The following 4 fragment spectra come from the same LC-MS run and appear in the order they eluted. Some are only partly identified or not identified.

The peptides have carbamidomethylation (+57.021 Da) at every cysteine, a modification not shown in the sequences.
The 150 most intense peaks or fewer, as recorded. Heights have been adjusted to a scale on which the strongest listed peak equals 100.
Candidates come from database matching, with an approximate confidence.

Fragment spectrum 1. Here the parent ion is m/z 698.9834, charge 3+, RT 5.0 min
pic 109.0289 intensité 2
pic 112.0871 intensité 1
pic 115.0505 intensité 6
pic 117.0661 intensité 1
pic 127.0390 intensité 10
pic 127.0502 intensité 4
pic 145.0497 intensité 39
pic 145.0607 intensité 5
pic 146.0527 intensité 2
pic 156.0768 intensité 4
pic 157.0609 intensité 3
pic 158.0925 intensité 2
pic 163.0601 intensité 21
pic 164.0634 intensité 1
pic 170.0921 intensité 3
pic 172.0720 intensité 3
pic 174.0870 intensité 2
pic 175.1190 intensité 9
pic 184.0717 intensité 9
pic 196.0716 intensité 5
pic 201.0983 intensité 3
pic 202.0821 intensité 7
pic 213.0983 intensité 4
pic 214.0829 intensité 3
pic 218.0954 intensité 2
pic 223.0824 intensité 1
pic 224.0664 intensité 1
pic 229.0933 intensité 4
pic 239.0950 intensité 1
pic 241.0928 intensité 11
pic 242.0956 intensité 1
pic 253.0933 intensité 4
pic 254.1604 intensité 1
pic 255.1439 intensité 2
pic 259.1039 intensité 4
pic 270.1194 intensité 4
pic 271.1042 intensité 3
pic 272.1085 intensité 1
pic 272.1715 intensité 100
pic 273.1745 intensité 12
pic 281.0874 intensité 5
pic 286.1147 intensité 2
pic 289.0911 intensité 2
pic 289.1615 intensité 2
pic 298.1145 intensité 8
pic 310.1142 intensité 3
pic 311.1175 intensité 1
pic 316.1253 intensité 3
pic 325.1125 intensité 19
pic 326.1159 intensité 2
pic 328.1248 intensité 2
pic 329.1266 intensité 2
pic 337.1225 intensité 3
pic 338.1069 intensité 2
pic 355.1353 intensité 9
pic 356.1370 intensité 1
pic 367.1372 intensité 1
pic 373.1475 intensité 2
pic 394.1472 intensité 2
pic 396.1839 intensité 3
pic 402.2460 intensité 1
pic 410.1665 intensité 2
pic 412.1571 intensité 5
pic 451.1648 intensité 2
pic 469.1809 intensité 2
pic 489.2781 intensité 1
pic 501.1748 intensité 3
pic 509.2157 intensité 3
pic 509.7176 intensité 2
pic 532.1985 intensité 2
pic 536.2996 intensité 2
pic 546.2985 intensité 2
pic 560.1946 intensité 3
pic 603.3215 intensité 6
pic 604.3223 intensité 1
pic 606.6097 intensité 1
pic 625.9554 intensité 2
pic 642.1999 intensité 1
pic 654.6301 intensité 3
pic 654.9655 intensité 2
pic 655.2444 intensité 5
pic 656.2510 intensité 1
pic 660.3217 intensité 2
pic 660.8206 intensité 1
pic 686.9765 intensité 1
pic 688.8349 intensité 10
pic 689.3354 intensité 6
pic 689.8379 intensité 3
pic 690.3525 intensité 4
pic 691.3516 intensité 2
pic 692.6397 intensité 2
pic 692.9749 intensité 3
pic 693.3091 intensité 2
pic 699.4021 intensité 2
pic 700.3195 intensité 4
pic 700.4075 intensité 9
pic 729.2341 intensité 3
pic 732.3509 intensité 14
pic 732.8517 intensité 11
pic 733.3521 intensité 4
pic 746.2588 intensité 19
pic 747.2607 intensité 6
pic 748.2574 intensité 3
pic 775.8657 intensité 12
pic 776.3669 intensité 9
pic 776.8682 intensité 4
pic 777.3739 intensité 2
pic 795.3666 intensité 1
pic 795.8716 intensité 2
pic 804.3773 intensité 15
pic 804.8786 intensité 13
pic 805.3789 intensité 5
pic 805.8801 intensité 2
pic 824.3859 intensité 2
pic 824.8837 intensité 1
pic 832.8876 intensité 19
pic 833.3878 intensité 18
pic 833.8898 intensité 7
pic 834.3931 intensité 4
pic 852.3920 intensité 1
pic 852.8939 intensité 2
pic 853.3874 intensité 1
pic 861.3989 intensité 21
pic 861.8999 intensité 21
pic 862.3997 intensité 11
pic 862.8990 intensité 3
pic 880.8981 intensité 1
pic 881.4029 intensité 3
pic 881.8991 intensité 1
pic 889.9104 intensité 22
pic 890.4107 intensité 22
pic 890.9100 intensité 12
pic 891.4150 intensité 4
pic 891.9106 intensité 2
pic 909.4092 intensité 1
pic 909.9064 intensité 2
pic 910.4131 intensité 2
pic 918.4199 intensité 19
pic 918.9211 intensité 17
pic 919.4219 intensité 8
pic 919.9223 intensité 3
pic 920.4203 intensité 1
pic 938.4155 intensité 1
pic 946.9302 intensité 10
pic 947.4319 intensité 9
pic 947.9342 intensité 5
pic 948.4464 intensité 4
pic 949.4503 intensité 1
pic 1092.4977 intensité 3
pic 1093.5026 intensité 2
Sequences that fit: no confident match

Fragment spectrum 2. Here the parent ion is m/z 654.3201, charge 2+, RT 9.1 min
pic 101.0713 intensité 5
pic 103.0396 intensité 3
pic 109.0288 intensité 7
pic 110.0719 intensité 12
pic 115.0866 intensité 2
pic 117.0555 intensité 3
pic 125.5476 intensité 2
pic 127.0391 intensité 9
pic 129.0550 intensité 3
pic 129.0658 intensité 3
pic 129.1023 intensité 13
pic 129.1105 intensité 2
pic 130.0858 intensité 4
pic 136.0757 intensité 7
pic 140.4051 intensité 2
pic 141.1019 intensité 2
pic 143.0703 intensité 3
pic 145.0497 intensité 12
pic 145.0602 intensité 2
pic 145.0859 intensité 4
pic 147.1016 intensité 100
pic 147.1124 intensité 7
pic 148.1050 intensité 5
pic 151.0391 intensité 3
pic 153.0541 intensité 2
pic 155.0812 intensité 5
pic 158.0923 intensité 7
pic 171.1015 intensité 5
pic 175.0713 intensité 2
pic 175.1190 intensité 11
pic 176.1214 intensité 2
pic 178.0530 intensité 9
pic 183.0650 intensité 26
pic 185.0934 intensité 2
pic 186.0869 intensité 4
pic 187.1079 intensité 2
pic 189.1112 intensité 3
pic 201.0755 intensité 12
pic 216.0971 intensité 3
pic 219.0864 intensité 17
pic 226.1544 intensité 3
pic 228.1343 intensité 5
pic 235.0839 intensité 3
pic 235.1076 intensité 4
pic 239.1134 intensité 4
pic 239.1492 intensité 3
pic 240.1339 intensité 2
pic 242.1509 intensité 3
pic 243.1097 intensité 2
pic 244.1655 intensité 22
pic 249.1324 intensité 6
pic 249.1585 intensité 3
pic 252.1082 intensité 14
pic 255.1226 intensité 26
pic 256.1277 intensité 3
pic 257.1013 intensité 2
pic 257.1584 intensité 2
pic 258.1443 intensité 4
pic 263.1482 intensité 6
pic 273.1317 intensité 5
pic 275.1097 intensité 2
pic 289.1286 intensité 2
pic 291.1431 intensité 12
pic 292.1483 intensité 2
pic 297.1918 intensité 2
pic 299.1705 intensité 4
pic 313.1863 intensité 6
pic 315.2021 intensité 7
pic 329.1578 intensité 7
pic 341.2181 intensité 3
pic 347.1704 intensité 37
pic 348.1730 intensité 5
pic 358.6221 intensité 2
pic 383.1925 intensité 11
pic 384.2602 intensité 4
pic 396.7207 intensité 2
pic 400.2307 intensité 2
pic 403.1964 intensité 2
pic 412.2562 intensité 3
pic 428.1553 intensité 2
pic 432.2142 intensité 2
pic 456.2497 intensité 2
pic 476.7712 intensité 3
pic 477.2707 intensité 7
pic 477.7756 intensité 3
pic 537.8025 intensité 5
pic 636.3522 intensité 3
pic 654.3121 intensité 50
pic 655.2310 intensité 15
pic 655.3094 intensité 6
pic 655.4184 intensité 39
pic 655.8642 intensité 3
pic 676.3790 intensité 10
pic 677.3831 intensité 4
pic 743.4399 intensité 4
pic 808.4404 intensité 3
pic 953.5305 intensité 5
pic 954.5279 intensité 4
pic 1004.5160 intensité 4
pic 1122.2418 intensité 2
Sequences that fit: unidentified

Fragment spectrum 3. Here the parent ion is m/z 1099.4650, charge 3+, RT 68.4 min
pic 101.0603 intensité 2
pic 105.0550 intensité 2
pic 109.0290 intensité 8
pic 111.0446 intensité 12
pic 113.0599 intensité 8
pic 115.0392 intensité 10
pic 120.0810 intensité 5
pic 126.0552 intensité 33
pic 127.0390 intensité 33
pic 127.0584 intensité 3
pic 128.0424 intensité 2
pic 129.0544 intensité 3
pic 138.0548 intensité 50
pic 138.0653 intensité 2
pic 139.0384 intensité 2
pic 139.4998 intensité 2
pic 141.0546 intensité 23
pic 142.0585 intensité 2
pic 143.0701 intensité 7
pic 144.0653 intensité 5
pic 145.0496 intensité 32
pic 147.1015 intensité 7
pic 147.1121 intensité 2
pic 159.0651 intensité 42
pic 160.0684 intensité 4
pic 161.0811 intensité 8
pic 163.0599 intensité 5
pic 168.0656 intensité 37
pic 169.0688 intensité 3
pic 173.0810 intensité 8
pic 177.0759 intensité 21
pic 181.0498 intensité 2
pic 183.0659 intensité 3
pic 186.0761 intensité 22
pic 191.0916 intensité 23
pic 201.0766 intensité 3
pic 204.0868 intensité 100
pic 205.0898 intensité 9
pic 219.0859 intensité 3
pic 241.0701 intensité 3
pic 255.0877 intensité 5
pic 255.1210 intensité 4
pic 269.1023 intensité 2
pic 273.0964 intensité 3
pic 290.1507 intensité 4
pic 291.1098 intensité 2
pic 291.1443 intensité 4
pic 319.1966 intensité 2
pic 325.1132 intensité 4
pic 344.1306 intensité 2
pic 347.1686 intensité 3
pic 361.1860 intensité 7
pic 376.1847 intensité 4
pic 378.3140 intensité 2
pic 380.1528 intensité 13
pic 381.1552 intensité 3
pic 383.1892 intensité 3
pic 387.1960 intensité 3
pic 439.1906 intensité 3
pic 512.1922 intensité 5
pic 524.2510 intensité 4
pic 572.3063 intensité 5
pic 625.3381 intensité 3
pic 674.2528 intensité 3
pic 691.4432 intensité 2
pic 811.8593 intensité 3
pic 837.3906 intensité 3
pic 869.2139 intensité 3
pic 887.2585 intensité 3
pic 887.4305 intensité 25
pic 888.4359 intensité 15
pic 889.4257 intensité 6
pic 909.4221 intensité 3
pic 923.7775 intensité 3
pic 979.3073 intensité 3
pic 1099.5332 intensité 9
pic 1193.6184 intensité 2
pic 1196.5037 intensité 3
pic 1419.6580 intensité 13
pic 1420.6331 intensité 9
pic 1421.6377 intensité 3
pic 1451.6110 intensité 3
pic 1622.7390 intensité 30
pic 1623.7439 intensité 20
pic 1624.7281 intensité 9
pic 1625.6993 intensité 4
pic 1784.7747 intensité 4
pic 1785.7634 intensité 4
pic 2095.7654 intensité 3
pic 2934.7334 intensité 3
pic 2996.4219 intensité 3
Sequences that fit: unidentified

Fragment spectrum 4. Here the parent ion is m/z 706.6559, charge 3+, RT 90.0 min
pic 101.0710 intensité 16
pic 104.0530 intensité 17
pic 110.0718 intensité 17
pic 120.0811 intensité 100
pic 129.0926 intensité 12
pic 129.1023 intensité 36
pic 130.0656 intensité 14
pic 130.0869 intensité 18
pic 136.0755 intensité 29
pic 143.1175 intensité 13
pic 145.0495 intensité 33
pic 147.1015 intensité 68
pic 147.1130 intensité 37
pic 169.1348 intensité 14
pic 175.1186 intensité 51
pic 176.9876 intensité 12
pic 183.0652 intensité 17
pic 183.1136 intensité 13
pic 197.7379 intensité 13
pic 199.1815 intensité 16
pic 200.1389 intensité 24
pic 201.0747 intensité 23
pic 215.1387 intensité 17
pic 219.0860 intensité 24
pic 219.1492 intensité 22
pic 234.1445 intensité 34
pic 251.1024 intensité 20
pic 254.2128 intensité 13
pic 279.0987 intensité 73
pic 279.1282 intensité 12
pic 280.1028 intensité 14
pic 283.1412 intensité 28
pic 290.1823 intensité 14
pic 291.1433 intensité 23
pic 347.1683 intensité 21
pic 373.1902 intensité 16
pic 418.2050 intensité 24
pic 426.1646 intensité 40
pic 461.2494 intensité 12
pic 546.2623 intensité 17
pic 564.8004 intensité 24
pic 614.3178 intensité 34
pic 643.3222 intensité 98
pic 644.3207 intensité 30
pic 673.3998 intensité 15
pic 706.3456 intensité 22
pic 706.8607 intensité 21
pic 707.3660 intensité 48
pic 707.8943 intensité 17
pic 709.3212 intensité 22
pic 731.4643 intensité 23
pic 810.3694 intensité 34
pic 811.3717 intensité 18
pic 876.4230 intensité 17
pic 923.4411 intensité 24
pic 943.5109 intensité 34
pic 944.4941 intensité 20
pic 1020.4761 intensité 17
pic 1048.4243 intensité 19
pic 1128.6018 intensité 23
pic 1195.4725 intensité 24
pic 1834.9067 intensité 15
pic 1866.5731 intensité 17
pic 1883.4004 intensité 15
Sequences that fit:
1. KGWGSGDASSDFLTYQGADR [probable]
Elemental formula: C91H132N26O33; Mass error: +0.4 ppm; From protein: EF-hand domain-containing protein (CHLRE_01g051050v5, A8HNF2); Location: 648-667
Fragment matches: 175.1186 y1, 418.2050 y4, 546.2623 y5, 709.3212 y6, 810.3694 y7, 923.4411 y8, 1048.4243 b11, 1195.4725 b12, 101.0710 Q immonium, 120.0811 F immonium, 136.0755 Y immonium, 811.3717 y7 isotope

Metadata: The sample derives from Chlamydomonas reinhardtii. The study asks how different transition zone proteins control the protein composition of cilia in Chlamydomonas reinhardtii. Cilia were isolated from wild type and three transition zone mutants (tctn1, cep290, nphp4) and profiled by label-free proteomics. Experimental condition: strain: 21gr (CC-1690, mt+); genotype: wild type; material: cilia. The digesting enzyme was trypsin. Peptides were fragmented with HCD and the spectra were recorded on Q Exactive HF.